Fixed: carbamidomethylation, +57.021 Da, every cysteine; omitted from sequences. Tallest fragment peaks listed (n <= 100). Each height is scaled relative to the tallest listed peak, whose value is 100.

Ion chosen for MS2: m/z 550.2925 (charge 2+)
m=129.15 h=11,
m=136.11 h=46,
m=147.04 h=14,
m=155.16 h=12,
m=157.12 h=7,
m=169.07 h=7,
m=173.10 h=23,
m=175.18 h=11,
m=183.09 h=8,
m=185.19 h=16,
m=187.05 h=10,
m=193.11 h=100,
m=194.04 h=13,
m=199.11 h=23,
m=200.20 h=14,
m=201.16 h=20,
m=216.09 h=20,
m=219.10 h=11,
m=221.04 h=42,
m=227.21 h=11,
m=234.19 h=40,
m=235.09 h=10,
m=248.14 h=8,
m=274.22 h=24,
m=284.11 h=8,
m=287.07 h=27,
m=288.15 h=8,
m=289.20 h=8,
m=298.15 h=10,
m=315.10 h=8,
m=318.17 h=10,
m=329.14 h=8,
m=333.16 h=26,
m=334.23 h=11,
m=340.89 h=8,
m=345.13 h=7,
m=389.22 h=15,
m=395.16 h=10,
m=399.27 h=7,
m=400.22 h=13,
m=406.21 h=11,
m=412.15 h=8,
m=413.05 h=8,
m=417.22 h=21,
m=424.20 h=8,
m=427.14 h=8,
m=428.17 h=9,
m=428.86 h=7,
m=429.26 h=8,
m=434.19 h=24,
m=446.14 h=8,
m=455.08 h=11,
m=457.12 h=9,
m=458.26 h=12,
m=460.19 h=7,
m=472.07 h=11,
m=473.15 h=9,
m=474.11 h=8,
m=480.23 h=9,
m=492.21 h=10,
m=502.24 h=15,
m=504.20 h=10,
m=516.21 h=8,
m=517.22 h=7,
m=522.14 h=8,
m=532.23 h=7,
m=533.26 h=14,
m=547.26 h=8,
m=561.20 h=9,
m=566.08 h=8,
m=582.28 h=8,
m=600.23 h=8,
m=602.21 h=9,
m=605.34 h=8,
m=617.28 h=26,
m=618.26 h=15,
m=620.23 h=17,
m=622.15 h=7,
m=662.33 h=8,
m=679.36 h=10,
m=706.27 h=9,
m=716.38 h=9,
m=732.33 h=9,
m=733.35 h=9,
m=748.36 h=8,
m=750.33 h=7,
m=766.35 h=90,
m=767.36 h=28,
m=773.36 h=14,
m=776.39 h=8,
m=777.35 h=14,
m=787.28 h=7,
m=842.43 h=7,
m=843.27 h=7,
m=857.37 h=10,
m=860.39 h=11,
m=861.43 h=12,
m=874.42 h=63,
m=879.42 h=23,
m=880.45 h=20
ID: GYLSQAFVSK [99%]
PTMs: none
Theoretical neutral mass: 1098.5710 Da
Error: -0.5 ppm
Bonds covered: 7 of 9
Protein's organism: Trichodesmium erythraeum
Peaks accounted for: a2 (193.11), y7 (766.35), Imm-Y (136.11), b2 (221.04), y2 (234.19), y3 (333.16), y8 (879.42), y2-H2O (216.09), b6 (620.23), y5-H2O (533.26), y1 (147.04), y8-H2O (861.43), y6 (679.36), y4 (480.23), b6-H2O (602.21), y6-NH3 (662.33), y7-H2O (748.36), y3-H2O (315.10), b7-NH3 (750.33), b5-NH3 (532.23)

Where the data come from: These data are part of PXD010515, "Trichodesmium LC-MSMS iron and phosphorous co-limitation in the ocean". Source species: Trichodesmium erythraeum IMS101. The proteins underwent trypsin digestion. For these measurements the instrument was Orbitrap Fusion. Fragments were measured at unit resolution, so match them within 0.5 m/z.